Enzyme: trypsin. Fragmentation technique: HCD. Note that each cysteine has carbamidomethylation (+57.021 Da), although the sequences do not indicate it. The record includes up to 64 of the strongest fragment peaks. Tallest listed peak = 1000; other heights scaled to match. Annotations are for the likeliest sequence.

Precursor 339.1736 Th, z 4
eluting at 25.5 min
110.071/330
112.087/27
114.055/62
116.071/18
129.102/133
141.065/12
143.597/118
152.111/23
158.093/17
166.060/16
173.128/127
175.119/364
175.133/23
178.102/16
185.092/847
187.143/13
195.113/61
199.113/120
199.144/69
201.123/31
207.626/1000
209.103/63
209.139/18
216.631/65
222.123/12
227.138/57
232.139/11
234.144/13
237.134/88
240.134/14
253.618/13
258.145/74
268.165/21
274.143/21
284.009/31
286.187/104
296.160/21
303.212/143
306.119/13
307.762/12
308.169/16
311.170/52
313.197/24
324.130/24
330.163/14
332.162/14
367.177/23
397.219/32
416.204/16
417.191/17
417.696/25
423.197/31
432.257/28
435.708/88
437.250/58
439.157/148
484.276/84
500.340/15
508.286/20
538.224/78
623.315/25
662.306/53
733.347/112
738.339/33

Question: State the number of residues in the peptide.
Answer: The peptide has 12 residues.

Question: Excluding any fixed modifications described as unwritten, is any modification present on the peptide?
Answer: Yes, it bears acetylation on the N-terminus.

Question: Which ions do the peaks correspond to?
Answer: 175.119 = y1 +R, 303.212 = y2 +K, 152.111 = y2^2, 432.257 = y3 +E, 216.631 = y3^2, 274.143 = y4^2 +D, 662.306 = y5 +D, 733.347 = y6 +A, 367.177 = y6^2, 435.708 = y7^2 +H, 114.055 = b1 +(ac)-A, 185.092 = b2 +A, 484.276 = b5 +SLV, 311.170 = b6^2 +H, 158.093 = y1-NH3, 286.187 = y2-NH3, 143.597 = y2-NH3^2, 207.626 = y3-H2O^2, 173.128 = internal SL-CO, 201.123 = internal SL, 209.103 = internal HA, 209.139 = internal VH-CO, 237.134 = internal VH, 240.134 = internal EK-H2O, 258.145 = internal EK, 308.169 = internal VHA, 324.130 = internal HAD, 423.197 = internal VHAD, 437.250 = internal SLVH, 439.157 = internal HADD, 110.071 = imm H, 112.087 = imm R-NH3

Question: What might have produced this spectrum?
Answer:
#1 (ac)-AASLVHADDEKR 99%

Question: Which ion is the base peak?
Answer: m/z 207.626 is labelled y3-H2O^2, which refers to the last 3 residues (EKR), charge 2+ after loss of water.

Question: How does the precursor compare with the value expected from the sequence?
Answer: From the calculated m/z, 339.1744, an error of -2.3 ppm follows.